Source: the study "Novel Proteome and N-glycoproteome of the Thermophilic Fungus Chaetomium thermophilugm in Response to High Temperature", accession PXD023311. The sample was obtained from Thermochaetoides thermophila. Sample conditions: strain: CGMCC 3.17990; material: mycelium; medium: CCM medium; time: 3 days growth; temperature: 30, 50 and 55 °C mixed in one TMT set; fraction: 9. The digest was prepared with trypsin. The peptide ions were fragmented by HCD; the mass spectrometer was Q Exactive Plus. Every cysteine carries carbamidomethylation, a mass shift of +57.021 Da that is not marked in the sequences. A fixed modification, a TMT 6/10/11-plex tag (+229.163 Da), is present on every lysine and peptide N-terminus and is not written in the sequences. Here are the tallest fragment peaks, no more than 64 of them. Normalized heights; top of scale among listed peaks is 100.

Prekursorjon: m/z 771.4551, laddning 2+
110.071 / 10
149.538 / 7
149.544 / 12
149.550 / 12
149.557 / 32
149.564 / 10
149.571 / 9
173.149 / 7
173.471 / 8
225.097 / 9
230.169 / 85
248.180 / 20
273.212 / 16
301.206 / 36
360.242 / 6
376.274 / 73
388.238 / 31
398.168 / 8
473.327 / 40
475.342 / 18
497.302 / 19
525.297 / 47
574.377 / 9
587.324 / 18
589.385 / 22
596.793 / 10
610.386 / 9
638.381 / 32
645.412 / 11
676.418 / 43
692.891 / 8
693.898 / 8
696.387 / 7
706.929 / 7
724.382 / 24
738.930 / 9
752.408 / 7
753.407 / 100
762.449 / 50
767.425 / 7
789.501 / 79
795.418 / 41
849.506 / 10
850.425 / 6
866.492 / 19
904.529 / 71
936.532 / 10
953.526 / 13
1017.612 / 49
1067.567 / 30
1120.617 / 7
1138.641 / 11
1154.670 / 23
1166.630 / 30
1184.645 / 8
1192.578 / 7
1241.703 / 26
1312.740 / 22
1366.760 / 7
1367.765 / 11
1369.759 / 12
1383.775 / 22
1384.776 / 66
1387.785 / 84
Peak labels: 376.274 y(1) +K, 475.342 y(2) +V, 589.385 y(3) +N, 676.418 y(4) +S, 789.501 y(5) +L, 904.529 y(6) +D, 1017.612 y(7) +L, 1154.670 y(8) +H, 1241.703 y(9) +S, 301.206 b(1) +A, 388.238 b(2) +S, 525.297 b(3) +H, 638.381 b(4) +L, 753.407 b(5) +D, 866.492 b(6) +L, 953.526 b(7) +S, 1067.567 b(8) +N, 1166.630 b(9) +V, 273.212 a(1), 360.242 a(2), 497.302 a(3), 610.386 a(4), 1138.641 a(9), 762.449 precursor-18^2, 225.097 internal-SH, 110.071 immonium H, 230.169 cleaved tag
Suggested sequence: ASHLDLSNVK
Estimated confidence: 99%
Other possibilities: none close
Modified residues: only the fixed ones
Calculated monoisotopic mass: 1540.8979 Da
Precursor mass error: -1.5 ppm
Explained intensity: 61%
Cleavages seen: 9 of 9
Protein match: Pyruvate dehydrogenase complex protein X component, mitochondrial (CTHT_0025050, G0S5Q0)
Residues: 233-242
Taxon: Chaetomium thermophilum
Precursor neutral mass: 1540.896 Da
Order not fixed by the main ion series: none